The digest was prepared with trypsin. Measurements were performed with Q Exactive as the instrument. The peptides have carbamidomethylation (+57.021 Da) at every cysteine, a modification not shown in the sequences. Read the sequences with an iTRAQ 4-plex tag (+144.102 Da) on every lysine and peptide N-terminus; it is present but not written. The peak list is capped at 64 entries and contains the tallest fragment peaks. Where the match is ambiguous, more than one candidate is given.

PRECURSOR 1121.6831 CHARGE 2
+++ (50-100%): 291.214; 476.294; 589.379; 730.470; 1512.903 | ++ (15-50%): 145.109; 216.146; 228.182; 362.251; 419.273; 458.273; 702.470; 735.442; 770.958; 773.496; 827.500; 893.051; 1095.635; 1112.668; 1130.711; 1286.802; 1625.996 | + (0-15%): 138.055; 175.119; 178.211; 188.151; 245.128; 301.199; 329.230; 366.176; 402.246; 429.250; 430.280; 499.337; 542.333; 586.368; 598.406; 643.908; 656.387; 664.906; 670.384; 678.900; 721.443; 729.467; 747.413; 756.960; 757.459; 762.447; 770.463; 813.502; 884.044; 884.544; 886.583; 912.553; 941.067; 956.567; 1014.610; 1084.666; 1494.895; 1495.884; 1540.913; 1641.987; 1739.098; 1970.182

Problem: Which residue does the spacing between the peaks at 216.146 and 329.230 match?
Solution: A gap of 113.084 fits leucine or isoleucine (L/I), residue mass 113.084.

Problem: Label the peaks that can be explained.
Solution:
y1 291.214
y2 362.251
y3 419.273
y4 476.294
y5 589.379
y6 702.470
y7 773.496
y8 886.583
y10 1130.711
y11 1286.802
y11++ 643.908
y13 1512.903
y13++ 756.960
y14++ 893.051
b1 216.146
b2 329.230
b3 458.273
b4 730.470
b6 956.567
b7 1112.668
b9++ 678.900
b10++ 735.442
b11 1540.913
b11++ 770.958
b12++ 827.500
b13++ 884.044
b14++ 912.553
b15++ 941.067
y3-NH3 402.246
y13-H2O 1494.895
y13-NH3 1495.884
y14-NH3++ 884.544
b7-NH3 1095.635
b9-NH3++ 670.384
b11-NH3++ 762.447
a1 188.151
a3 430.280
a7 1084.666
int. PF 245.128
int. PFLA 429.250
int. PFLAI 542.333
intact tag 145.109
y13++ M+1 757.459

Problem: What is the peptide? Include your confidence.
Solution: ALEKPERPFLAILGGAK
ID confidence: 99%

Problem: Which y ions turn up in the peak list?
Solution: y1, y2, y3, y4, y5, y6, y7, y8, y10, y11, y13 and y14.

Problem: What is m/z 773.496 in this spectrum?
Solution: Identity of m/z 773.496: y7 - the last 7 residues (AILGGAK), charge 1+.

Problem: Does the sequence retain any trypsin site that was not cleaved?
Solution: Count: 0.